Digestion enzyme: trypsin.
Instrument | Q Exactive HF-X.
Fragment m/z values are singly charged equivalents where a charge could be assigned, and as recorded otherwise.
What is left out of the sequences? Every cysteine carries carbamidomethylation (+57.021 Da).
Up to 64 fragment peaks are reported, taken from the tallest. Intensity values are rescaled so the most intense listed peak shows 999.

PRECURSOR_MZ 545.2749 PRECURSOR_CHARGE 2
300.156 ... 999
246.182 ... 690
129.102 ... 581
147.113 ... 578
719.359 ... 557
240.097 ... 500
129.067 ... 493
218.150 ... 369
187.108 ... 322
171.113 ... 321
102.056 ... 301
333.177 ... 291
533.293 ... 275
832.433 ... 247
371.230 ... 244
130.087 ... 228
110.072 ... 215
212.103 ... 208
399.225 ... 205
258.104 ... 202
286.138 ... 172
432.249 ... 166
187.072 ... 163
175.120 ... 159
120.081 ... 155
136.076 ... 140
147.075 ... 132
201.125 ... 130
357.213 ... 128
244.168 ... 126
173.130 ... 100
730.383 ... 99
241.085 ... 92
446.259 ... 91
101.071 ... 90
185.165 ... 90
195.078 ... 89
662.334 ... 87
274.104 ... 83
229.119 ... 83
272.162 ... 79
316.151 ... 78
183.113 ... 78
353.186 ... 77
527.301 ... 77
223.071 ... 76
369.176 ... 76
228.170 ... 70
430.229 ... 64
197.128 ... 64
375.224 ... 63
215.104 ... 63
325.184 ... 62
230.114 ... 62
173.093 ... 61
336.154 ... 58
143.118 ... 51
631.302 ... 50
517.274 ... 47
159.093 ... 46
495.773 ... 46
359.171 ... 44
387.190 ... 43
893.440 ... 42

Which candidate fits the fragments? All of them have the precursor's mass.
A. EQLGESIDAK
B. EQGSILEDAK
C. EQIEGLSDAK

A

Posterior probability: 0.99
Labelled peaks:
101.071	imm Q
102.056	a1
129.102	y1-H2O
130.087	y1-NH3
147.113	y1
201.125	y2-NH3
218.150	y2
230.114	a2
240.097	b2-H2O
241.085	b2-NH3
258.104	b2
274.104	internal GES
300.156	internal LGE
316.151	y3-NH3
333.177	y3
353.186	b3-H2O
446.259	y4
533.293	y5
662.334	y6
719.359	y7
832.433	y8